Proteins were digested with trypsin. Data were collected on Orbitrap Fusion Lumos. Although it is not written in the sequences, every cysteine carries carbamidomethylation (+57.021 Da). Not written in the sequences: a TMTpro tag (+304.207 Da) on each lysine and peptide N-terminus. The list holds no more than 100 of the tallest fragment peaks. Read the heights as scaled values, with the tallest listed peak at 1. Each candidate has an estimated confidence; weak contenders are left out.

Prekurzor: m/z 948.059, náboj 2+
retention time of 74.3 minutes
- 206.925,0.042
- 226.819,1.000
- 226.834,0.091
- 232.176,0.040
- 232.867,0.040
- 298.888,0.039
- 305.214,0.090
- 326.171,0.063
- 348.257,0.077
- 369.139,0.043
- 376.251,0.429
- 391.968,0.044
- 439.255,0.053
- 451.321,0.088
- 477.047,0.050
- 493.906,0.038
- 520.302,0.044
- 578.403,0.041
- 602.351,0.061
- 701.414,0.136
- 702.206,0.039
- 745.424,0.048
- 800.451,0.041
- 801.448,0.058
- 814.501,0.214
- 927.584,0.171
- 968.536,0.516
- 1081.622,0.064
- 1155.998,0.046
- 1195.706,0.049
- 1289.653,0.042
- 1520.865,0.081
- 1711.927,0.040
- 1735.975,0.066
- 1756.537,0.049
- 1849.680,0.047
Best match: APEVLIPAGEYK
Confidence: 0.99
Alternatives: none close
Elemental formula: C76[13C]14H145N15[15N]4O24; Calculated mass: 1894.1061 Da; Share of listed intensity explained: 49%; Observed mass: 1894.103 Da
Explained peaks: 305.214 is intact tag, 326.171 is internal-PEV, 348.257 is a1+, 376.251 is b1+, 439.255 is internal-PEVL, 451.321 is y1+, 602.351 is b3+, 701.414 is b4+, 800.451 is y4+, 814.501 is b5+, 927.584 is b6+, 968.536 is y6+, 1081.622 is y7+